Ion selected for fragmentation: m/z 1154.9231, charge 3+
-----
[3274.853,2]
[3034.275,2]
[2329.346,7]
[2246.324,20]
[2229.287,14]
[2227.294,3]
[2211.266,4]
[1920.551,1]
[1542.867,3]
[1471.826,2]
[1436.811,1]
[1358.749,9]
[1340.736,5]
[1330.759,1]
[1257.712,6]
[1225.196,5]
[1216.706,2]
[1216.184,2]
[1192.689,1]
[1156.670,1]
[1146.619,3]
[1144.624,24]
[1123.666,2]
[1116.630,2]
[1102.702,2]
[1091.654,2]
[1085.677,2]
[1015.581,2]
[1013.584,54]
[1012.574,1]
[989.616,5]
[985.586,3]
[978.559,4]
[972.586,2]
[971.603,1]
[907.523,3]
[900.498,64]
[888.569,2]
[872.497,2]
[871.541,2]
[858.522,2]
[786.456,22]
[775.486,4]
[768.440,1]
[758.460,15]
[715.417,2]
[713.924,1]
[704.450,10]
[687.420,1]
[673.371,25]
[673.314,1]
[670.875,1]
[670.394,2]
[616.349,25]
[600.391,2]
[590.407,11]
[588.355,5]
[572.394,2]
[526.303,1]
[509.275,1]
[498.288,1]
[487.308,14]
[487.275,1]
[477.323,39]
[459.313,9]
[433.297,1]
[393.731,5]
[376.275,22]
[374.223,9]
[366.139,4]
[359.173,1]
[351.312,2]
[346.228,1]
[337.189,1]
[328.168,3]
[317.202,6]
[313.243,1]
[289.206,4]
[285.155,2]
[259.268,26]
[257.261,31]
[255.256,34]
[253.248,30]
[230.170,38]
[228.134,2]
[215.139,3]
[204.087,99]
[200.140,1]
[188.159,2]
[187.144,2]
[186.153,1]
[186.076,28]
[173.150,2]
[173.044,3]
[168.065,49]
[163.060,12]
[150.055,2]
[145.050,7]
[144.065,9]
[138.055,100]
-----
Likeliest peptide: [+229.1629]-SGLEGLNLMLTLAN[+1216.4229]ITK[+229.1629] 0.90
Elemental formula: C140[13C]8H254N24[15N]2O64S
Monoisotopic mass: 3461.7350 Da
Explained intensity: 77%
Bonds covered: 16 of 16
Species: Pisum sativum
Measured neutral mass: 3461.747 Da
Order not fixed by the main ion series: none
Identified fragments:
  138.06 oxonium HexNAc fragment
  204.09 oxonium HexNAc
  900.50 b(7)
  1013.58 b(8)
  168.07 oxonium HexNAc-2H2O
  477.32 y(2)
  230.17 whole tag
  186.08 oxonium HexNAc-H2O
  616.35 b(4)
  673.37 b(5)
  1144.62 b(9)
  786.46 b(6)
  376.28 y(1)
  2246.32 Y0
  758.46 y(5)-NH3
  487.31 b(3)
  590.41 y(3)
  704.45 y(4)
  459.31 a(3)
  374.22 b(2)
  144.07 oxonium HexNAc fragment
  1358.75 b(11)
  1257.71 b(10)
  317.20 b(1)
  588.36 a(4)
  1225.20 Y1^2
  989.62 y(7)
  1340.74 b(11)-H2O
  366.14 oxonium HexHexNAc
  775.49 y(5)
  289.21 a(1)
  985.59 a(8)
  1542.87 b(13)
  215.14 internal LT
  872.50 a(7)
  972.59 y(7)-NH3
  1216.71 y(9)-NH3
  888.57 y(6)
  1123.67 Y0^2
  1116.63 a(9)
  285.16 internal GLN
  228.13 internal LN
  187.14 internal LT-CO
  1085.68 y(8)-NH3
  572.39 y(3)-H2O
  1102.70 y(8)
  871.54 y(6)-NH3
  1471.83 b(12)
  971.60 y(7)-H2O
  1330.76 a(11)
  200.14 internal LN-CO
  687.42 y(4)-NH3
  346.23 a(2)
  768.44 b(6)-H2O
  359.17 internal NLM

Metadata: The sample originates from Lathyrus oleraceus subsp. oleraceus. Recorded for this sample: material: seed protein isolate. Protease used: trypsin. Spectrometer: Q Exactive.